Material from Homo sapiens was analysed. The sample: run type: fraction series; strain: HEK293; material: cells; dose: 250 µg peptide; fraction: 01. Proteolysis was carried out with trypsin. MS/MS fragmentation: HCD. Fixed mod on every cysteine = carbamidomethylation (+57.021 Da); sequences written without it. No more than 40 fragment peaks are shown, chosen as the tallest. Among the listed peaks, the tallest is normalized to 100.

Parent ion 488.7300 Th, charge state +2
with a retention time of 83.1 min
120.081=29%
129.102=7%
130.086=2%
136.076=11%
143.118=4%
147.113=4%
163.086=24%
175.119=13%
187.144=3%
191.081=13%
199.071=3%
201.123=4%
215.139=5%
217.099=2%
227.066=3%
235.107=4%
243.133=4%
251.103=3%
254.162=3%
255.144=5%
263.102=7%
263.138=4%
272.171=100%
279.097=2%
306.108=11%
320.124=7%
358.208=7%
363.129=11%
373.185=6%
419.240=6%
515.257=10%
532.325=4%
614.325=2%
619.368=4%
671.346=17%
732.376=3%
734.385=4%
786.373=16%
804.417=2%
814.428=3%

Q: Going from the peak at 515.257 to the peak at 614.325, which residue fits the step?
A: Taking the difference yields 99.068, in agreement with valine (V), residue mass 99.068.

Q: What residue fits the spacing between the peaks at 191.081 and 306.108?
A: The spacing comes out at 115.027. That corresponds to aspartate (D), residue mass 115.027.

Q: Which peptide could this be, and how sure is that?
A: (+43.01)-FDGVQDPR - fairly high, 90%

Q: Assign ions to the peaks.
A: {"y1": 175.119, "y2": 272.171, "y4": 515.257, "y5": 614.325, "y6": 671.346, "y7": 786.373, "b1": 191.081, "b2": 306.108, "b3": 363.129, "y2-H2O": 254.162, "y2-NH3": 255.144, "a1": 163.086, "Imm-F": 120.081}

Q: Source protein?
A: Membrane-associated progesterone receptor component 1 (PGRMC1, O00264), residues 81 to 88.

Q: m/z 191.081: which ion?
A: m/z: 191.081 | Ion: b1 | Description: the first residue (F), charge 1+

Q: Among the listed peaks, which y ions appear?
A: y1, y2, y4, y5, y6 and y7.

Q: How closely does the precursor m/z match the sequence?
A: Calculated m/z 488.7278 implies an error of +4.5 ppm.